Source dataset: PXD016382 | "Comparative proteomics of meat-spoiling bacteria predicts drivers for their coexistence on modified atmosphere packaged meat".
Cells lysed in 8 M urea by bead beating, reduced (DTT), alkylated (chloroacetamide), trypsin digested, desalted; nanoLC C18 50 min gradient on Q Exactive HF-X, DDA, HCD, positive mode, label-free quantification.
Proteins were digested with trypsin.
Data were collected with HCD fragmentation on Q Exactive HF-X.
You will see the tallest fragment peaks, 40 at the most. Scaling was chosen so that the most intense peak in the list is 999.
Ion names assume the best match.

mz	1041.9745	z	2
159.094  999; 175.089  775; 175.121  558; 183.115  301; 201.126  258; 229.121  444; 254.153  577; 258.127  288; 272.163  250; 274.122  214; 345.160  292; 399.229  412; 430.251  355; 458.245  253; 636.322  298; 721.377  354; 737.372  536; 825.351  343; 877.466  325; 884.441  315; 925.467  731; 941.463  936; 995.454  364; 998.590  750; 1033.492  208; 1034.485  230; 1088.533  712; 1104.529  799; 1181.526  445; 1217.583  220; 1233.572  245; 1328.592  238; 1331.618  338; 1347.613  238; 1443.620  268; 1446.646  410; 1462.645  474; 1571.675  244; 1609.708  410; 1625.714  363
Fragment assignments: 175.12 = y1 +R, 636.32 = y5, 737.37 = y6 +T, 884.44 = y7 +F, 941.46 = y8 +G, 1104.53 = y9 +Y, 1233.57 = y10 +E, 1347.61 = y11 +N, 1462.65 = y12 +D, 1625.71 = y13 +Y, 201.13 = b2 +IS, 272.16 = b3 +A, 458.25 = b4 +W, 877.47 = y8-CH4SO, 183.12 = b2-H2O, 254.15 = b3-H2O, 430.25 = a4, 258.13 = internal AW, 345.16 = internal SAW, 159.09 = immonium W
Interpretation: ISAWYDNEYGFTSNM(+15.99)IR, firm
Elemental formula: C93H131N23O30S
Calculated mass: 2081.9153 Da
Cleavages seen: 12 of 16
Observed mass: 2081.934 Da